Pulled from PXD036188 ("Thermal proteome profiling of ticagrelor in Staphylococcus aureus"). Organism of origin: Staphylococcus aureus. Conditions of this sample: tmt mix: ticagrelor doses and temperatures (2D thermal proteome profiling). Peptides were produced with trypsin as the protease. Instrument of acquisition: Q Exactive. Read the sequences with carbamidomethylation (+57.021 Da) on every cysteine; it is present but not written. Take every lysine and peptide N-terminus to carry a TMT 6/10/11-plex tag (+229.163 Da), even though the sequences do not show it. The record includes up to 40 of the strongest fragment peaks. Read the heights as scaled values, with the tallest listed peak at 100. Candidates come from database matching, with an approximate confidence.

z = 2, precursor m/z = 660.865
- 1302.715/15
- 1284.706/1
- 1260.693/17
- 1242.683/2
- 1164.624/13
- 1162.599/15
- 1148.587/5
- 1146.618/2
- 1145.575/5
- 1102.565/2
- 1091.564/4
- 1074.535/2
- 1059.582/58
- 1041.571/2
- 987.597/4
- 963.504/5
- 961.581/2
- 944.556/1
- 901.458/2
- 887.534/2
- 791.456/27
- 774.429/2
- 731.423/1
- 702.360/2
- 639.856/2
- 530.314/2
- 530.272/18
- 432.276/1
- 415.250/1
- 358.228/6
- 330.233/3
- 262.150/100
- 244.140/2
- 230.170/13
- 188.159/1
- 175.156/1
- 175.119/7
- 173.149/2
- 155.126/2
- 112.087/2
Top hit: QGDKGDSR
Confidence in the match: 99%
Calculated mass: 1319.7199 Da
Intensity explained: 71%
Bond coverage: 7 of 7
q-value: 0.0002
Protein: Protein translocase subunit SecA 1 (secA1, Q99VM2)
Organism: Staphylococcus aureus
Observed mass: 1319.715 Da
Order taken from the database: none
Explained peaks:
112.087  R-NH3 immonium
175.119  y1
230.170  cleaved tag
244.140  y2-H2O
262.150  y2
330.233  a1
358.228  b1
415.250  b2
530.272  b3
530.314  GDK internal
774.429  y5-NH3
791.456  y5
887.534  b4
944.556  b5
963.504  y7
1041.571  b6-H2O
1059.582  b6
1146.618  b7